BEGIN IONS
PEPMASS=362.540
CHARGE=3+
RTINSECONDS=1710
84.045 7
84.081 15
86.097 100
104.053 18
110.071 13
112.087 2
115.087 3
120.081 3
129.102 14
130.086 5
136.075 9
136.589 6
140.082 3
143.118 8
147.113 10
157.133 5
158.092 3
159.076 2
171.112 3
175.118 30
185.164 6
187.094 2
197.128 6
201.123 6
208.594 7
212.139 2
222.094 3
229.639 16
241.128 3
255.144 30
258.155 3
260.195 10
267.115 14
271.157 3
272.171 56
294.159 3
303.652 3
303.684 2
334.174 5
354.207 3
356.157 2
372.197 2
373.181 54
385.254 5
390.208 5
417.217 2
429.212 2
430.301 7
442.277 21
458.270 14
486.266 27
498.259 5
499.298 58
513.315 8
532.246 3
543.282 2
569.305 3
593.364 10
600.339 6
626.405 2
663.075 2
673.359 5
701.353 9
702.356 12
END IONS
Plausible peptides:
- TRDITGGLPR | very strong, 99%
Modifications: none
Elemental formula: C45H80N16O15
Calculated monoisotopic mass: 1084.5989 Da
Bond coverage: 8 of 9
Order not fixed by the main ion series: T1-R2
Matched peaks:
y1	175.12
y2	272.17
y2^2	136.59
y3	385.25
y4	442.28
y5	499.30
y6	600.34
b2	258.16
b3	373.18
b3^2	187.09
b4	486.27
b5^2	294.16
b7	701.35
y1-NH3	158.09
y2-NH3	255.14
b2-NH3	241.13
b3-NH3	356.16
b5-H2O	569.31
a4	458.27
a7	673.36
internal GL-CO	143.12
internal TG	159.08
internal GL	171.11
Imm-L/I	86.10
Imm-R-NH3	112.09

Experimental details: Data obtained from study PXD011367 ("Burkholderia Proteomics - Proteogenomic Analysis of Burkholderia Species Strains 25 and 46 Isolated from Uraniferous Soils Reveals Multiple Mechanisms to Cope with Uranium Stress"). The sample analysed here came from Burkholderia sp. H5.7(2011). Conditions of this sample: strain: SRS-46; genome: SAMN08567954; material: cells; treatment: untreated (no uranium); dose: 0 µM uranium; time: 1 day; medium: 4 M medium with 0.04% yeast extract. Digestion was done with trypsin. Instrument of acquisition: Q Exactive.